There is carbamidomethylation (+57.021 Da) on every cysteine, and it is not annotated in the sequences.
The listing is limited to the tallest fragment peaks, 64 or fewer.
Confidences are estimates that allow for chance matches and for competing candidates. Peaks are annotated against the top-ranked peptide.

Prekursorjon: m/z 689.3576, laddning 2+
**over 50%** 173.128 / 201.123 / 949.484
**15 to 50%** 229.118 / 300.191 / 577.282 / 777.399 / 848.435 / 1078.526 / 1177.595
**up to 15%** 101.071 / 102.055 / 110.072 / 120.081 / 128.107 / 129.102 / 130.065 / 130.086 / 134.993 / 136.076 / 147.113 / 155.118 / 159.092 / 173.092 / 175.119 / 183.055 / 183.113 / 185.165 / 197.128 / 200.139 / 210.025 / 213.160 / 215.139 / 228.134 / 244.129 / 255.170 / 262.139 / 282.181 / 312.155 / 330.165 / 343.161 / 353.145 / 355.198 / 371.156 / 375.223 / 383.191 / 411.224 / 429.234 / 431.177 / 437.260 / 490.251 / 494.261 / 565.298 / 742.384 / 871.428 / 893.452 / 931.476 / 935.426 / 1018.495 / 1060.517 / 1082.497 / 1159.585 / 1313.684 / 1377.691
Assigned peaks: y1+ +K 147.113 | y2+ +D 262.139 | y3+ +L 375.223 | y4+ +N[+0.9840] 490.251 | y5+ +S 577.282 | y7+ +SL 777.399 | y8+ +A 848.435 | y9+ +T 949.484 | y10+ +E 1078.526 | y11+ +V 1177.595 | b2+ +SI 201.123 | b3+ +V 300.191 | b4+ +E 429.234 | y1-H2O+ 129.102 | y1-NH3+ 130.086 | y2-H2O+ 244.129 | y9-H2O+ 931.476 | y10-H2O+ 1060.517 | y11-H2O+ 1159.585 | b2-H2O+ 183.113 | b3-H2O+ 282.181 | b4-H2O+ 411.224 | a2+ 173.128 | int. TA 173.092 | int. IV-CO 185.165 | int. IV 213.160 | int. VE 229.118 | int. VET-H2O 312.155 | int. VET 330.165 | int. SN[+0.9840]LD 431.177 | immonium E 102.055
Call: SIVETASLSN[+0.9840]LDK 0.99
Modifications: deamidation on N10 | Formula: C58H100N14O24 | Calculated mass: 1376.7035 Da | Mass error: -2.1 ppm | Intensity explained: 83% | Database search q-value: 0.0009 | Observed mass: 1376.701 Da

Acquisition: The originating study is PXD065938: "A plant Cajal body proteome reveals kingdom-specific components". Organism: Nicotiana benthamiana. Formaldehyde-fixed leaves; FANS then FAPS of CoilinA-GFP particles, ultracentrifugation; or TurboID biotin labelling with streptavidin enrichment. SDS-PAGE in-gel digestion, C18 StageTips; nanoLC-MS/MS on Exploris 480 (top20 HCD) or Q Exactive HF (top7). Conditions of this sample: material: leaf; extract: streptavidin-enriched biotinylated proteins; treatment: biotin labelling; method: Q Exactive HF, top7; pooled peak list. Digested with trypsin. Multiply charged fragments may be listed at their singly charged m/z, since the data were charge-deconvoluted.